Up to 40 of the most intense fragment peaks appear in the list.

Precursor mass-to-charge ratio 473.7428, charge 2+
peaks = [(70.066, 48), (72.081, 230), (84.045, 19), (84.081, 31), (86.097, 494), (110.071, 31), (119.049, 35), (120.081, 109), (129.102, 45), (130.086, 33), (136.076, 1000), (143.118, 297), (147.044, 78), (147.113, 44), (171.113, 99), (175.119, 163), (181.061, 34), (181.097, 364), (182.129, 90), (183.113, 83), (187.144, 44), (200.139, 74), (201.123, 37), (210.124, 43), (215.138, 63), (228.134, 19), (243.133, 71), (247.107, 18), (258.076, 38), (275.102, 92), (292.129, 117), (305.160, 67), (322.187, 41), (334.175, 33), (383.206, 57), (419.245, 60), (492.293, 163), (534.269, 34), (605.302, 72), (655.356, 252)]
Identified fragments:
84.045  Imm-Q-NH3
86.097  Imm-L/I
120.081  Imm-F
136.076  Imm-Y
143.118  internal-GL-CO
171.113  internal-GL
175.119  y1
275.102  b2-NH3
292.129  b2
305.160  y2-NH3
322.187  y2
334.175  internal-YGL
492.293  y4
655.356  y5
Matches:
1) YQYGLFR (probable, 90%)
Mods: none
Molecular formula: C46H63N11O11
Calculated mass: 945.4709 Da
Cleavages seen: 4 of 6
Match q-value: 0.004
Neutral mass: 945.471 Da
Peptide ends: one end was not made by the enzyme
Residues whose order the peaks leave open: Y1-Q2, G4-L5

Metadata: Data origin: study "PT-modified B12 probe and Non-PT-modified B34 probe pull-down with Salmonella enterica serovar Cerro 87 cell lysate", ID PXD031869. The sample was obtained from Salmonella enterica subsp. enterica serovar Cerro. Experimental condition: strain: Cerro 87; material: cell lysate pull-down; medium: LB; treatment: PT-modified DNA probe B12 pull-down. Protein cleavage by trypsin. MS/MS acquired on Q Exactive.